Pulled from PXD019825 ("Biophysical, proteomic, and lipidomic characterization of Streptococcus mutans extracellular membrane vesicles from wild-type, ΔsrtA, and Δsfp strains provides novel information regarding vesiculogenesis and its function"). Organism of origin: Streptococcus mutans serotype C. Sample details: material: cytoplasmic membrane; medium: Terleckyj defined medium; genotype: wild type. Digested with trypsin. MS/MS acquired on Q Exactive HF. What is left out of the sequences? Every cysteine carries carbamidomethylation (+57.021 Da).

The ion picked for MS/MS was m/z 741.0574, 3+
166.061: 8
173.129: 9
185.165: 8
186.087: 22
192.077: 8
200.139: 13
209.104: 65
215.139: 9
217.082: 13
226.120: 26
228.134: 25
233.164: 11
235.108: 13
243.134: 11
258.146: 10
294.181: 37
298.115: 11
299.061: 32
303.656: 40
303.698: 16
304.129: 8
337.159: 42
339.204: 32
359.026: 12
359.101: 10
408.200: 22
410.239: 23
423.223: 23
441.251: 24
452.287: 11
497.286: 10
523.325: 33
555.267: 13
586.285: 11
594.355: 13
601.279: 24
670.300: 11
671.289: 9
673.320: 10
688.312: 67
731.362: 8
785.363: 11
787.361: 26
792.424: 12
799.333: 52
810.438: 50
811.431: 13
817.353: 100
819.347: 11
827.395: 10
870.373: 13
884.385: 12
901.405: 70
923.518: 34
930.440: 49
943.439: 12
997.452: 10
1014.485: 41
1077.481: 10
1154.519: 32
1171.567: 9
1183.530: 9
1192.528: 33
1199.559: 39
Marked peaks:
y3 +FEK: 423.22
y4 +Y: 586.29
y5 +S: 673.32
y5 2+: 337.16
y6 +N: 787.36
y7 +N: 901.41
y8 +I: 1014.49
y10 +GQ: 1199.56
b4: 410.24
b5 +I: 523.33
b6 +A: 594.36
b8 +SE: 810.44
b9 +L: 923.52
y2-H2O: 258.15
y7-NH3: 884.39
y8-NH3: 997.45
b8-H2O: 792.42
internal PQI: 339.20
internal PQII: 452.29
Proposed peptide: APQIIASELVGQINNSYFEK
P(correct): 99%
Elemental formula: C100H157N25O32
Mass error: +3.5 ppm
Matched intensity: 34%
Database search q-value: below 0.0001
Source protein: Arginine--tRNA ligase (argS, Q8DRW2)
Residues: 52-71
Order taken from the database: A1-I4, S7-E8, G11-Q12, F18-K20
Further peaks fit a co-eluting peptide: AHQAFDEAGNLKSEATVDFLESCFFK (4+), giving b2 209.10, y2 294.18, b4 408.20, y3 441.25, b5 555.27, y4 601.28, y5 688.31, b7 799.33, y6 817.35, b8 870.37, y7 930.44, b11 1154.52, y9 1192.53